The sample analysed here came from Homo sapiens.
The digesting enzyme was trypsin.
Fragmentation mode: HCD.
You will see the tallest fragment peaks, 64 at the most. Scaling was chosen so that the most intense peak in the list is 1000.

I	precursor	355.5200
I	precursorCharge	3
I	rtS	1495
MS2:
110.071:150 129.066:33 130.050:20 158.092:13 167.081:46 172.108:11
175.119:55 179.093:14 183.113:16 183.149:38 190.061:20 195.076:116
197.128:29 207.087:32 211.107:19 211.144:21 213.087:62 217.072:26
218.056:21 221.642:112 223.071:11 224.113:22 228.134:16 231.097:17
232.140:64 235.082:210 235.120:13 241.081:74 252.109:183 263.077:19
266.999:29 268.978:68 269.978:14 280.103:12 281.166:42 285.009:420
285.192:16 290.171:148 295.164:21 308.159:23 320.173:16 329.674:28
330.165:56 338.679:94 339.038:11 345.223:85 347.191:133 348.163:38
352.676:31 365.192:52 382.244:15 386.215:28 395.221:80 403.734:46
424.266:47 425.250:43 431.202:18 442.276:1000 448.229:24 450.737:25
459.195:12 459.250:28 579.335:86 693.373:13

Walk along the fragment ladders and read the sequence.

Charge 3+ and m/z 355.5200 put the neutral mass of the precursor at 1063.538 Da.

y series, read from the C-terminus, starting from water plus a proton (19.018):
y1 175.119: +156.101 = R
y2 232.140: +57.021 = G
y3 345.223: +113.083 = L/I
y4 442.276: +97.053 = P
y5 579.335: +137.059 = H
y6 693.373: +114.038 = N
Step from the final y ion to the whole peptide (MH+): 371.17 = an unassigned stretch

Putting the steps together: [371.17 Da]NHPLGR. This is not a full sequence. Read L as L or I.

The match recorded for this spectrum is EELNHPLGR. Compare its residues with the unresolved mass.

371.17: EEL, 371.169 by calculation
Peptide mass: 1063.541 Da (calculated).

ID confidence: very strong, 99%
Labelled peaks: 442.276 y(4) | 252.109 internal NH | 110.071 imm. H | 290.171 y(5)^2 | 347.191 y(6)^2 | 221.642 y(4)^2 | 338.679 y(6)-NH3^2 | 579.335 y(5) | 345.223 y(3) | 395.221 y(7)-NH3^2 | 241.081 b(2)-H2O | 232.140 y(2) | 175.119 y(1) | 365.192 internal LNH | 424.266 y(4)-H2O | 403.734 y(7)^2 | 425.250 y(4)-NH3 | 183.149 internal PL-CO | 459.250 y(8)-H2O^2 | 224.113 internal NH-CO | 211.144 internal PL | 231.097 a(2) | 228.134 internal LN | 235.120 internal HP | 158.092 y(1)-NH3 | 693.373 y(6)